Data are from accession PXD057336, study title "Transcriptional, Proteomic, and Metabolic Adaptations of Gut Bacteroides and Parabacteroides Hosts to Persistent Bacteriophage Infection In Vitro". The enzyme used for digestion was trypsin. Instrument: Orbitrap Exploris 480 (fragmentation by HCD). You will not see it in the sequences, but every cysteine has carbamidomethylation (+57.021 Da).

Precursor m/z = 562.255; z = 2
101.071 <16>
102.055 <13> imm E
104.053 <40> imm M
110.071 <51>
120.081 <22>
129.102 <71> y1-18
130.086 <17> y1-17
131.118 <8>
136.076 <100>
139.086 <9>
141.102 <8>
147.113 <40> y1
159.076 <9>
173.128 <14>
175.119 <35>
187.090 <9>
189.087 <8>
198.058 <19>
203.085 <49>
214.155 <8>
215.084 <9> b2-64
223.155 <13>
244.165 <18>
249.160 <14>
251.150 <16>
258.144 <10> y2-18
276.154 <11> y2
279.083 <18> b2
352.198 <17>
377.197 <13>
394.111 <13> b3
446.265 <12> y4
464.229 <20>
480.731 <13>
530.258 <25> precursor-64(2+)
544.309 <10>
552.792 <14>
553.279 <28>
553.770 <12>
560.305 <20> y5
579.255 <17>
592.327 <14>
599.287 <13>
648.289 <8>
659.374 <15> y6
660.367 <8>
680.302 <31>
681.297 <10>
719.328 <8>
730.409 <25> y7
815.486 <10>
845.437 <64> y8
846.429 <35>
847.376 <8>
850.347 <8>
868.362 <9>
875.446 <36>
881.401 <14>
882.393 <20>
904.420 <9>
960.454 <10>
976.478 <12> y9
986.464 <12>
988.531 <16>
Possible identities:
1) M[Oxidation]MDAVNGLEK (prob. 85%)
2) none of these (prob. 15%)
Modifications: oxidation on M1
Chemical formula: C45H78N12O17S2
Calculated monoisotopic mass: 1122.5049 Da
Matched intensity: 33%
Bonds covered: 8 of 9
Protein: Cysteine--tRNA ligase (cysS, A0A6N2X1I6)
Taxon: Bacteroides intestinalis